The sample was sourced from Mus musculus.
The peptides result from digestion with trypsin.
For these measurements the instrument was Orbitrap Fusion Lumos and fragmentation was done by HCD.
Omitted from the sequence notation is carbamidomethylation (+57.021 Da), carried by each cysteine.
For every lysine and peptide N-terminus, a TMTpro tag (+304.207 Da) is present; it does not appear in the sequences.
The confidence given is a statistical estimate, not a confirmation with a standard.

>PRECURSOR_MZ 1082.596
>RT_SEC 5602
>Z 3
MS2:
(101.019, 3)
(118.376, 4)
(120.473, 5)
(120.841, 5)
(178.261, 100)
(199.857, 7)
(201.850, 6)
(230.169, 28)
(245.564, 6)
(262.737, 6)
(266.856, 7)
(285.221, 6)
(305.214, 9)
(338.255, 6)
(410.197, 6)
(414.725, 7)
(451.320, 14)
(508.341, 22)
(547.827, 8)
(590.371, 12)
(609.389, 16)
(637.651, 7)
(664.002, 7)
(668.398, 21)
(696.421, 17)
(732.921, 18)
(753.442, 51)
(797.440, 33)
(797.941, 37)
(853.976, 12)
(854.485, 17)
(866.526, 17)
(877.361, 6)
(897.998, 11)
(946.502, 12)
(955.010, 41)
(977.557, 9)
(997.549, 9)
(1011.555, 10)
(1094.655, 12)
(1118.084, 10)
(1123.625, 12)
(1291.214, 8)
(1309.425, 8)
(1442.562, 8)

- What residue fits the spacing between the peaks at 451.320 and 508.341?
  It works out to 57.021, which fits glycine (G) (residue mass 57.021).

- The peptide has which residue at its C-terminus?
  Lysine [K].

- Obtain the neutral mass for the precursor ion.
  First m/z − 1.00728, then × 3: 3244.766 Da.

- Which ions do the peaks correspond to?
  451.32 = y(1) +K, 508.34 = y(2) +G, 609.39 = y(3) +T, 696.42 = y(4) +S, 753.44 = y(5) +G, 866.53 = y(6) +L, 1123.63 = y(8) +EQ, 1094.66 = b(4), 547.83 = b(4)^2, 668.40 = b(6)^2 +LQ, 732.92 = b(7)^2 +E, 797.44 = b(8)^2 +E, 853.98 = b(9)^2 +I, 955.01 = b(11)^2 +SD, 1011.56 = b(12)^2 +L, 977.56 = y(7)-NH3, 946.50 = b(11)-NH3^2, 1118.08 = b(14)-NH3^2, 305.21 = intact tag, 797.94 = b(8)^2 M+1, 854.49 = b(9)^2 M+1

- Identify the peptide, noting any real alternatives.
  ENKNLQEEISDLTEQLGSTGK
Est. probability: 99%

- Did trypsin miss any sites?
  1, C-terminal to K3.